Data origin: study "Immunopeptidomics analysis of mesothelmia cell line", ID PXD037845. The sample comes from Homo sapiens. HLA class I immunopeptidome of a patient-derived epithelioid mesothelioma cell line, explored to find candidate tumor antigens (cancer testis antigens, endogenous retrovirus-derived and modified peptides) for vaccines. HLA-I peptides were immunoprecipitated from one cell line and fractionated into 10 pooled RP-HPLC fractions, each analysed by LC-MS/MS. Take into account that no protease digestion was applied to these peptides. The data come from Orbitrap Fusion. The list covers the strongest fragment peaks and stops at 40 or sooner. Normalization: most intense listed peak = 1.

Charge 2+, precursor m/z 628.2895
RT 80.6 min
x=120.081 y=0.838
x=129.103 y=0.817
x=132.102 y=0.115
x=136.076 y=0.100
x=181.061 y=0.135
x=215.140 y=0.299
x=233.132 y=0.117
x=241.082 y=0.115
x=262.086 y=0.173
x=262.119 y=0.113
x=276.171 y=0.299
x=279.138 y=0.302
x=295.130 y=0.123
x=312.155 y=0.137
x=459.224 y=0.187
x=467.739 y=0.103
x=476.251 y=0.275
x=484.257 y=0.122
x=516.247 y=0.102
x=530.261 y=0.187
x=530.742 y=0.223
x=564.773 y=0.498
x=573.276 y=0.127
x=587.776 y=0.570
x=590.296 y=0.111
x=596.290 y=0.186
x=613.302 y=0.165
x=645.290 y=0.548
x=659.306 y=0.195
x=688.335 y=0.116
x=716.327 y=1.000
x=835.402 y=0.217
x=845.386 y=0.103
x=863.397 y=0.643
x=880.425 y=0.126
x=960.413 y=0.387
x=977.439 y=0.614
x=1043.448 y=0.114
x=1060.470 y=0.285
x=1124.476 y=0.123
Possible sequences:
* [Gln->pyro-Glu]-QEFKEAFNM[Oxidation]I | secure
Modified residues: cyclisation to pyroglutamate on the N-terminus and oxidation on M9 | Molecular formula: C57H82N12O18S | Explained intensity: 62% | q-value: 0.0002
Peak identities: {"b6": 716.327, "F immonium": 120.081, "b7": 863.397, "b8": 977.439, "b5": 645.290, "b8-NH3": 960.413, "y2": 279.138, "internal FK": 276.171, "y2-CH4SO": 215.140, "b9-CH4SO": 1060.470, "y4-CH4SO": 476.251, "a7": 835.402, "precursor-CH4SO++": 596.290, "internal NM[Oxidation]": 262.086, "b9": 1124.476, "a6": 688.335, "y1": 132.102, "b2": 241.082, "internal FN": 262.119, "b7-H2O": 845.386, "b4": 516.247}